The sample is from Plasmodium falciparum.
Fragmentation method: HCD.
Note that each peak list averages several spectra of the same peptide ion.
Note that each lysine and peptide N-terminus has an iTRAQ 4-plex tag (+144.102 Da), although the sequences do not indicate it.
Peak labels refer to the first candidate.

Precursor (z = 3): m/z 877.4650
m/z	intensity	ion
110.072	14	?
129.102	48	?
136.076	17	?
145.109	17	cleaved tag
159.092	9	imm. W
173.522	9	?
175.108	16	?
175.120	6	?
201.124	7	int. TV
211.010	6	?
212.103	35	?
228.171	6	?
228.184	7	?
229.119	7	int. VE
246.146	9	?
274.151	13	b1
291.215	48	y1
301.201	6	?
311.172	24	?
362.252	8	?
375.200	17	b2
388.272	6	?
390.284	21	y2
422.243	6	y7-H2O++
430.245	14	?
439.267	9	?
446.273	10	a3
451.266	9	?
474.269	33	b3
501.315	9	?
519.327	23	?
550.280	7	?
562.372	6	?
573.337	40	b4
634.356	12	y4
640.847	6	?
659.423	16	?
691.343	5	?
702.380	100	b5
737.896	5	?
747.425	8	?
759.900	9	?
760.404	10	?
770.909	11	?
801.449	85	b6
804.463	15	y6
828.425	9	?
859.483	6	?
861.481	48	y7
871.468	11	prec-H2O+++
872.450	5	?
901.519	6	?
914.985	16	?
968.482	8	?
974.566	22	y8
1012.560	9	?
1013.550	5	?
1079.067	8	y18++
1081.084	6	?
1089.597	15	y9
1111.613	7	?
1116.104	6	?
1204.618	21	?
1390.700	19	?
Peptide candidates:
1. ETVVEVPQVTWEDIGGLEDVK: leaning, 80%
2. ETVVEVPQVTWEDIGGLDEVK: doubtful, 15%